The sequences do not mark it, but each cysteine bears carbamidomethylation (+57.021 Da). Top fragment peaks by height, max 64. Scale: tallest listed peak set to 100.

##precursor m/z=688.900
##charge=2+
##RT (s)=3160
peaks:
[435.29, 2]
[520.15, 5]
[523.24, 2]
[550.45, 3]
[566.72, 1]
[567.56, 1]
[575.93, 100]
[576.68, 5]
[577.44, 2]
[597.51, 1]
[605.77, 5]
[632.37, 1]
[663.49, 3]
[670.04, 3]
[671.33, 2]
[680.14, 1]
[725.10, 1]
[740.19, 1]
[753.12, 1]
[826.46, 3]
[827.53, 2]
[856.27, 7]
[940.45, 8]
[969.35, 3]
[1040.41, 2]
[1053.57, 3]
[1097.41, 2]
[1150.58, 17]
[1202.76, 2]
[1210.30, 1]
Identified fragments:
- y3 +FLR, 435.29
- y4 +D, 550.45
- y5 +I, 663.49
- y6 +Y, 826.46
- y7 +N, 940.45
- y8 +L, 1053.57
- y9 +P, 1150.58
- y9(2+), 575.93
Best hit: LLPLNYIDFLR (99%)
PTMs: none | Theoretical neutral mass: 1375.7864 Da | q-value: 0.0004 | Species: Acetobacterium wieringae

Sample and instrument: Species listed for the study: Acetobacterium wieringae and Anaerotignum neopropionicum DSM 3847. Conditions of this sample: strain: Acetobacterium wieringae strain JM + Anaerotignum neopropionicum DSM 3847; material: cell pellet; treatment: carbon monoxide with 20 mM acetate; medium: basal medium with 1 mM formate, 0.1 g/L yeast extract, 20 mM acetate, CO/N2/CO2 (50:30:20) headspace; time: day 4; extract: SDS lysate, in-gel trypsin digest; fraction: gel slice 1. Protease for the digest: trypsin. Instrument: LTQ Orbitrap (fragmentation by CID). The fragment scans are low resolution (about ±0.5 m/z).